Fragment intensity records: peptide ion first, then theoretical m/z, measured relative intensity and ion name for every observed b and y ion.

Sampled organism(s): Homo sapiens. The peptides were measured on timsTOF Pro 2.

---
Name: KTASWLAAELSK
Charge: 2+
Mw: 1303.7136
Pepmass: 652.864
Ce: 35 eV
data:
  234.145: 401  # y2
  301.187: 233  # b3
  347.229: 224  # y3
  476.271: 598  # y4
  547.309: 252  # y5
  618.346: 280  # y6
  687.382: 93  # b6
  731.430: 999  # y7
  758.420: 392  # b7
  829.457: 458  # b8
  917.509: 112  # y8
  958.499: 345  # b9
  1004.541: 915  # y9
  1075.578: 411  # y10
  1176.626: 598  # y11

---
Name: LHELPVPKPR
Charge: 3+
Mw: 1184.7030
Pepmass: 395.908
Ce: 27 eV
data:
  251.150: 220  # b2
  272.172: 55  # y2
  380.193: 944  # b3
  400.267: 115  # y3
  468.287: 60  # y8²⁺
  493.277: 324  # b4
  497.319: 999  # y4
  590.330: 115  # b5
  596.388: 60  # y5
  693.441: 291  # y6
  806.525: 121  # y7

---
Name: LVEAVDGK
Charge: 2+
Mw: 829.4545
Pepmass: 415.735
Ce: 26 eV
data:
  204.134: 327  # y2
  319.161: 574  # y3
  413.239: 115  # b4
  418.230: 336  # y4
  489.267: 515  # y5
  618.309: 999  # y6
  717.378: 676  # y7

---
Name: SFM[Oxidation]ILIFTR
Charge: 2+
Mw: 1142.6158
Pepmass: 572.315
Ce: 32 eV
data:
  382.143: 534  # b3
  423.235: 326  # y3
  495.227: 139  # b4
  536.319: 618  # y4
  649.403: 999  # y5
  762.487: 257  # y6
  909.523: 284  # y7

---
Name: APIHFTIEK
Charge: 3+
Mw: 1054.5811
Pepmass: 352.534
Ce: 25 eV
data:
  387.711: 845  # y6²⁺
  389.239: 799  # y3
  490.287: 184  # y4
  566.309: 584  # b5
  637.356: 999  # y5

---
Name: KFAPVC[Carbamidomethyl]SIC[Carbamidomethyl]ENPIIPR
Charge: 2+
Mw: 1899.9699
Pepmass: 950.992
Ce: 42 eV
data:
  272.172: 368  # y2
  347.208: 999  # b3
  385.256: 487  # y3
  543.329: 156  # b5
  595.393: 181  # y5
  703.360: 319  # b6
  709.436: 331  # y6
  838.478: 137  # y7
  903.476: 187  # b8
  998.509: 125  # y8
  1111.593: 75  # y9
  1192.549: 343  # b10
  1198.625: 125  # y10
  1358.656: 75  # y11
  1457.724: 350  # y12
  1516.729: 69  # b13
  1554.777: 362  # y13
  1625.814: 306  # y14

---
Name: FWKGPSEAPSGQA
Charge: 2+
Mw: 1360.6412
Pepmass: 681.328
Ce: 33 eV
data:
  334.155: 253  # b2
  362.167: 632  # y4
  459.220: 898  # y5
  519.271: 557  # b4
  530.257: 999  # y6
  703.356: 126  # b6
  832.399: 126  # b7
  900.406: 658  # y10
  903.436: 126  # b8
  1000.489: 126  # b9
  1028.501: 126  # y11
  1087.521: 354  # b10
  1144.542: 506  # b11

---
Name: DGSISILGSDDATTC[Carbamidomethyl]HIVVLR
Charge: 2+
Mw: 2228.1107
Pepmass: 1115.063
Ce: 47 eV
data:
  573.288: 270  # b6
  686.372: 297  # b7
  896.513: 270  # y7
  1169.646: 270  # y10
  1486.732: 891  # y13
  1543.753: 999  # y14

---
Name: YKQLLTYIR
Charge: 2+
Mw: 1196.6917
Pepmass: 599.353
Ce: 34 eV
data:
  288.203: 613  # y2
  292.166: 431  # b2
  420.224: 670  # b3
  451.266: 284  # y3
  533.308: 885  # b4
  552.314: 760  # y4
  665.398: 999  # y5
  778.482: 624  # y6
  906.541: 806  # y7

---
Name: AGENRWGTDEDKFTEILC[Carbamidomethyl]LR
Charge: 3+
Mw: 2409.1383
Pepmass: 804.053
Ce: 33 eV
data:
  258.108: 90  # b3
  288.203: 189  # y2
  448.234: 306  # y3
  494.218: 999  # b9²⁺
  526.284: 468  # y8²⁺
  528.253: 477  # b5
  561.318: 495  # y4
  590.331: 405  # y9²⁺
  616.252: 720  # b11²⁺
  647.845: 252  # y10²⁺
  674.402: 540  # y5
  680.300: 720  # b12²⁺
  712.366: 900  # y11²⁺
  714.332: 540  # b6
  753.834: 270  # b13²⁺
  771.353: 675  # b7
  803.444: 117  # y6
  804.358: 189  # b14²⁺
  868.879: 324  # b15²⁺
  872.401: 135  # b8
  904.492: 513  # y7
  925.421: 99  # b16²⁺
  987.428: 495  # b9
  1051.560: 243  # y8
  1061.979: 216  # b18²⁺
  1116.470: 198  # b10
  1231.497: 90  # b11
  1294.682: 243  # y10
  1359.592: 513  # b12
  1423.725: 369  # y11

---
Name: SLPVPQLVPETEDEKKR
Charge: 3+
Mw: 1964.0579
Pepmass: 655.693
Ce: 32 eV
data:
  298.176: 500  # b3
  338.193: 394  # y5²⁺
  453.238: 88  # y7²⁺
  560.352: 123  # y4
  566.286: 999  # y9²⁺
  736.391: 88  # y12²⁺
  784.918: 421  # y13²⁺
  834.452: 88  # y14²⁺
  882.978: 315  # y15²⁺
  905.469: 342  # y7
  1034.511: 228  # y8
  1131.564: 596  # y9
  1230.632: 438  # y10
  1343.717: 202  # y11

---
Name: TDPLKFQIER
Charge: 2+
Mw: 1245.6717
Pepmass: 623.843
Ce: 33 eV
data:
  217.082: 650  # b2
  304.162: 566  # y2
  417.246: 999  # y3
  427.219: 530  # b4
  545.304: 698  # y4
  692.373: 867  # y5
  820.468: 481  # y6
  933.552: 602  # y7
  1030.604: 241  # y8